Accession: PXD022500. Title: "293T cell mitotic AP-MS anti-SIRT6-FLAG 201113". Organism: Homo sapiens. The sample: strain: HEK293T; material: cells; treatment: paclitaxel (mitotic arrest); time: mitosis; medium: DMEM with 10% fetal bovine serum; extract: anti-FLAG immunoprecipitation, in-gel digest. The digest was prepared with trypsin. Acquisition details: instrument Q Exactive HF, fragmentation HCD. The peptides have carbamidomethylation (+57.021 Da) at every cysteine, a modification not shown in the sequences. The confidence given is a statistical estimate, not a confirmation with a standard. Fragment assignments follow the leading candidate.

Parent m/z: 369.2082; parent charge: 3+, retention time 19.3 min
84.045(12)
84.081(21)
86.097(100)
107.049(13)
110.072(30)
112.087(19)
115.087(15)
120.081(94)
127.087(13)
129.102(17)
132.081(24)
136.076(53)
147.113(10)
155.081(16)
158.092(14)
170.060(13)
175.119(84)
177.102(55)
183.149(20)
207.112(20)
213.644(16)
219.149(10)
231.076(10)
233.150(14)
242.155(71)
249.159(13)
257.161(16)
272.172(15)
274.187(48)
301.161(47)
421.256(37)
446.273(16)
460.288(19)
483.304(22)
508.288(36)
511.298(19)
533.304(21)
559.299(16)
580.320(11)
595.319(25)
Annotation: 175.12 is y1, 274.19 is y2, 421.26 is y3, 508.29 is y4, 595.32 is y5, 301.16 is b3, 511.30 is b5, 158.09 is y1-NH3, 257.16 is y2-NH3, 580.32 is b6-H2O, 483.30 is a5, 86.10 is imm L/I, 112.09 is imm R-NH3, 120.08 is imm F
Best candidate: GSRPLSSFVR (99%)
Mods: none | Molecular formula: C48H80N16O14 | Theoretical neutral mass: 1104.6040 Da | Mass error: -1.1 ppm | Share of listed intensity explained: 51% | Bond coverage: 6 of 9 | Organism: Homo sapiens | Order taken from the database: G1-R3, P4-L5